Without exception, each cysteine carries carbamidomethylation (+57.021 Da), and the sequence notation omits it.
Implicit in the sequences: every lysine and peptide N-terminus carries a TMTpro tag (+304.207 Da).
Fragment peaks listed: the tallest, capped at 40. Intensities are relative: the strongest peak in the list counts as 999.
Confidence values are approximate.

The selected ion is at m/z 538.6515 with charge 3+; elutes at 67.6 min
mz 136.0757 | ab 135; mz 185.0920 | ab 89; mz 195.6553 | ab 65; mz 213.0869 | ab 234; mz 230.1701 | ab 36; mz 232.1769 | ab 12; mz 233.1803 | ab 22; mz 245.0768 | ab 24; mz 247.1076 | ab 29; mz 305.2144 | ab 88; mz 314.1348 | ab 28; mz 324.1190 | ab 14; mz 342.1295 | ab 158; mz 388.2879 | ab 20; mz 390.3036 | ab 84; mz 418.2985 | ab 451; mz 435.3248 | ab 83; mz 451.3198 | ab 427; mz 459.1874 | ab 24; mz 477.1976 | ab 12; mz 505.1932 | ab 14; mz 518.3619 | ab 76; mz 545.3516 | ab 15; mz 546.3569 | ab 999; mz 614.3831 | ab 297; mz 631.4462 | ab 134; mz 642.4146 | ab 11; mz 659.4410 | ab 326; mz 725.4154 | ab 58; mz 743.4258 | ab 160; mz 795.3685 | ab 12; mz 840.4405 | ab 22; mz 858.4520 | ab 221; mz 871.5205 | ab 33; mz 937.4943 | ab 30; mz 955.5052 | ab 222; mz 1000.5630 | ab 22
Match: IQIPDEYK
Est. probability: 0.99
Mods: only the fixed ones; Monoisotopic mass: 1612.9322 Da; Cleavages seen: 7 of 7; Organism: Rattus norvegicus; Order not fixed by the main ion series: none
Annotated peaks:
b2	546.3569
b1	418.2985
y1	451.3198
b3	659.4410
y2	614.3831
PD internal	213.0869
y5	955.5052
y4	858.4520
y3	743.4258
PDE internal	342.1295
immonium Y	136.0757
a3	631.4462
PD-CO internal	185.0920
intact tag	305.2144
a1	390.3036
a2	518.3619
y3-H2O	725.4154
b5	871.5205
y5-H2O	937.4943
DE internal	245.0768
y4-H2O	840.4405
b6	1000.5630
PDEY internal	505.1932
PDE-H2O internal	324.1190
b3-NH3	642.4146

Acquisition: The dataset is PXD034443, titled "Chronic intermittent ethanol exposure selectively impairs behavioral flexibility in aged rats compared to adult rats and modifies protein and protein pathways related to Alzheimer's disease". Sample species: Rattus norvegicus. Conditions of this sample: material: hippocampus; time: aged (70 weeks old at start); tmt mix: ethanol gavage and water gavage rats; fraction: 4. Peptides were produced with trypsin as the protease. What were the spectra measured on? Q Exactive HF.